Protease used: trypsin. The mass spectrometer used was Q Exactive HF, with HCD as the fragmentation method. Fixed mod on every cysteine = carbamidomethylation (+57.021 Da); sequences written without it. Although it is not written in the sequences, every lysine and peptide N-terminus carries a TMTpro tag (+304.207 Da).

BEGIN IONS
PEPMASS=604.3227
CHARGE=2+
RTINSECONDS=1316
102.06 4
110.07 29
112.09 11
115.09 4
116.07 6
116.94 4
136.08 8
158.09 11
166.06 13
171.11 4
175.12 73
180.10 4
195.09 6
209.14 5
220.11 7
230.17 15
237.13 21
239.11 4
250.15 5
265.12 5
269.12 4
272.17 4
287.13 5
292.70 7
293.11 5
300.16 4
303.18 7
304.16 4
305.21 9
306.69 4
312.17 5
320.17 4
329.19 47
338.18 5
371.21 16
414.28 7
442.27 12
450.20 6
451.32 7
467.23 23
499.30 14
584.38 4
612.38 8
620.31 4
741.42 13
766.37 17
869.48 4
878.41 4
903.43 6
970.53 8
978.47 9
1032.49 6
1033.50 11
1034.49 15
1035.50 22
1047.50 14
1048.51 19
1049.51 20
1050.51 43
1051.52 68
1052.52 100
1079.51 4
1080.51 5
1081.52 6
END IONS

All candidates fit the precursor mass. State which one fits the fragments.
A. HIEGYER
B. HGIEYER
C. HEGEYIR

B; HGIEYER.

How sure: secure
Peak labels:
y1 175.12
y2 304.16
y3 467.23
y6 766.37
b1 442.27
b2 499.30
b3 612.38
b4 741.42
b4^2 371.21
y1-NH3 158.09
y2-NH3 287.13
y3-NH3 450.20
a1 414.28
a3 584.38
internal-GIE 300.16
immonium E 102.06
immonium H 110.07
immonium R-NH3 112.09
immonium Y 136.08
tag ion 305.21